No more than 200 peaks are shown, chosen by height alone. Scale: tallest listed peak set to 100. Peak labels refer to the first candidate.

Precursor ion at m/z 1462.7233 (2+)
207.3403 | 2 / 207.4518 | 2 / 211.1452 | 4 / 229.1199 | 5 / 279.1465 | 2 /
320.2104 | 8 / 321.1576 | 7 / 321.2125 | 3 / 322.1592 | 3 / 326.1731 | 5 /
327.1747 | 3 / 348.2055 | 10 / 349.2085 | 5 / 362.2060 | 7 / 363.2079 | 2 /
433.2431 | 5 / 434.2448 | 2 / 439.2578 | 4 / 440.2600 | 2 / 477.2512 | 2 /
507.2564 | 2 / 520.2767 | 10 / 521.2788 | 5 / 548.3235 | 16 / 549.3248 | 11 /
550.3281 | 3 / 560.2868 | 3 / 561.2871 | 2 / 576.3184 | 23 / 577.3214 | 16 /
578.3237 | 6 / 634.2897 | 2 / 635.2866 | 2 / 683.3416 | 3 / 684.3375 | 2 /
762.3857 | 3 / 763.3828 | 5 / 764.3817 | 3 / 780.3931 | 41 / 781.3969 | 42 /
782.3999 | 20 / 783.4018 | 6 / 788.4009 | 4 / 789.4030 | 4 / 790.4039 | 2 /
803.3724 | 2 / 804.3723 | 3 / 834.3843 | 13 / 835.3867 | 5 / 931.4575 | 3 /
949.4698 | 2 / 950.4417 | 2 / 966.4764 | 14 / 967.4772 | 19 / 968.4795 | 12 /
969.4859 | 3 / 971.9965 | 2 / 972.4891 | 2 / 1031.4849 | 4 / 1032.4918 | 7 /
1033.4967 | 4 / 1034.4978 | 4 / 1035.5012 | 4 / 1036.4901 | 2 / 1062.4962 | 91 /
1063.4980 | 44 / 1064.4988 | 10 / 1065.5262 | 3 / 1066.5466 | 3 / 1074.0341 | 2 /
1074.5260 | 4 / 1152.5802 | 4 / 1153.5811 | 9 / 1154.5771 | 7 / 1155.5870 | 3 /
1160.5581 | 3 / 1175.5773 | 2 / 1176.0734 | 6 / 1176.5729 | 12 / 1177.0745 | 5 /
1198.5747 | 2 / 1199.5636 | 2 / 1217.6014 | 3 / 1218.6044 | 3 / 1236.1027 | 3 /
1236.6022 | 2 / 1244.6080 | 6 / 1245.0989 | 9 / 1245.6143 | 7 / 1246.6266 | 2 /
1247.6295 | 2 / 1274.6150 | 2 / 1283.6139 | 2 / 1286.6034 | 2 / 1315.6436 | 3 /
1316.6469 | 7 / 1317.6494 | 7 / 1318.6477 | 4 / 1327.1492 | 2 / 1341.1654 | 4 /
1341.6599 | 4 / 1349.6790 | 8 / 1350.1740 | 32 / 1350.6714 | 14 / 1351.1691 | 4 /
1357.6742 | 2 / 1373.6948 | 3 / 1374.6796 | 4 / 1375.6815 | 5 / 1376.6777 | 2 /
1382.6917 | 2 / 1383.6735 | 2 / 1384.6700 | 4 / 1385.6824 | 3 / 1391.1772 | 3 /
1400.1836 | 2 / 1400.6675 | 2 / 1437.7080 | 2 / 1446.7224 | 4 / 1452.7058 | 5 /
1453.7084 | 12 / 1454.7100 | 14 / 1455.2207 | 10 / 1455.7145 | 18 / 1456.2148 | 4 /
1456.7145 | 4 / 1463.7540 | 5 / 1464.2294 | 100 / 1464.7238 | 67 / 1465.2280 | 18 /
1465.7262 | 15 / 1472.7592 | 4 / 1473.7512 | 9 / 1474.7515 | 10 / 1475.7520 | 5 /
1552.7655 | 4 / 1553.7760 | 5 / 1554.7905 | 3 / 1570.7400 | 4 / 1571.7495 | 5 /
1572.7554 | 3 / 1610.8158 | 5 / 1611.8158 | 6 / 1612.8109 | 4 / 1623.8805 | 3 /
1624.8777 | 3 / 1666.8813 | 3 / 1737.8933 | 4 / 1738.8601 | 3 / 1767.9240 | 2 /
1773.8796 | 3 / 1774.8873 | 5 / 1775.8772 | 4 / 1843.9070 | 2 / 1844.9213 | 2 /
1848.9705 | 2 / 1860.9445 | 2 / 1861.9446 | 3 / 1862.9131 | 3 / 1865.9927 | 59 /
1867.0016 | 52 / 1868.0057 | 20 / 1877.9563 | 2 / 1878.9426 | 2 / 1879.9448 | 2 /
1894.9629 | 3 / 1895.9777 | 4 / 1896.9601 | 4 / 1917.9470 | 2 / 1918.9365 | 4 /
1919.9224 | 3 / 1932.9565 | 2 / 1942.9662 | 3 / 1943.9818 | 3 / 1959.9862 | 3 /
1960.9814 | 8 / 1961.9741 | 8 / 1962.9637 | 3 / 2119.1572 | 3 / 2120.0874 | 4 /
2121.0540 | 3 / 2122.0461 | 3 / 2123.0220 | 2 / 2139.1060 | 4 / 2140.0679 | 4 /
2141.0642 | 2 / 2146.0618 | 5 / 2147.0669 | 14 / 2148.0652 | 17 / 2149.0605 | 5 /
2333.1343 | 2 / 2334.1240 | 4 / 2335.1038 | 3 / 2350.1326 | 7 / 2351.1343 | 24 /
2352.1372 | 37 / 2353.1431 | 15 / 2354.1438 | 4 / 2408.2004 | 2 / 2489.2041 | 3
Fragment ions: y3 at 362.2060, y4 at 433.2431, y5 at 520.2767, y6 at 683.3416, y7 at 780.3931, y8 at 966.4764, y10 at 1152.5802, y11 at 1315.6436, y12 at 1452.7058, b2 at 229.1199, b3 at 326.1731, b4 at 439.2578, b5 at 576.3184, b7 at 788.4009, b9 at 1031.4849, b12 at 1373.6948, b13 at 1472.7592, y7-H2O at 762.3857, b23-H2O^2 at 1316.6469, a5 at 548.3235, parent-H2O^2 at 1453.7084, int PLH at 348.2055, int EPLH at 477.2512, int PLHPD at 560.2868, int PYSASQ at 634.2897, int PLH M+1 at 349.2085, y3 M+1 at 363.2079, y4 M+1 at 434.2448, b4 M+1 at 440.2600, y5 M+1 at 521.2788, a5 M+1 at 549.3248, a5 M+2 at 550.3281, int PLHPD M+1 at 561.2871, b5 M+1 at 577.3214, b5 M+2 at 578.3237, y7 M+1 at 781.3969, y7 M+2 at 782.3999, y7 M+3 at 783.4018, b7 M+1 at 789.4030, b7 M+2 at 790.4039
Peptide: VEPLHPDQDQTLVHYSVWPYSASQK - 0.99
Modifications: none | Molecular formula: C133H194N34O41 | Theoretical neutral mass: 2923.4141 Da | Precursor mass error: +6.1 ppm | Cleavages seen: 16 of 24 | Observed mass: 2923.432 Da | Order not fixed by the main ion series: V1-E2, P6-D7, Q8-D9, Q10-L12, S16-V17, S23-K25

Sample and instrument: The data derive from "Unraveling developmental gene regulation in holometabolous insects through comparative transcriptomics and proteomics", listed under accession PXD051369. Sample origin: Bombyx mori. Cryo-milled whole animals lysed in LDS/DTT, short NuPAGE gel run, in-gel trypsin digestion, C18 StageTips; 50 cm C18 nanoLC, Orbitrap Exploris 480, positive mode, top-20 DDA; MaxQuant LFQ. Sample details: material: whole animal; time: egg, freshly laid (white); stage: egg. Protease: trypsin. Which instrument and fragmentation? Orbitrap Exploris 480 and HCD.